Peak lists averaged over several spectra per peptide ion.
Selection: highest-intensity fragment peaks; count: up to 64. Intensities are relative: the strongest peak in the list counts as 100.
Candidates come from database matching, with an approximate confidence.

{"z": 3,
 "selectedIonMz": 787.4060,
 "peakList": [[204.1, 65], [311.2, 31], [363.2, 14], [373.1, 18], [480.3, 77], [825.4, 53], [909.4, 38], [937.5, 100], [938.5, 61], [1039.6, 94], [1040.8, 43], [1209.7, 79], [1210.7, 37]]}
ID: RN(deam)SNFFGLVDGLNFAVQYLGK
Certainty: 0.45
Also possible: RNSN(deam)FFGLVDGLNFAVQYLGK (prob. 0.40)
The fragments leave the site open.
From protein: Outer membrane porin F (ompF, P02931)
Residues: 162-182
Taxon: Escherichia coli
Peak annotations (top candidate): b8 (937.5), y9 (1039.6), y11 (1209.7), y4 (480.3), y2 (204.1), b8 13C (938.5), y9 13C (1040.8), y11 13C (1210.7)

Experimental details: Species sampled: Escherichia coli. Fragmentation type: HCD. Fragment masses are of low resolution, good to about 0.5 m/z.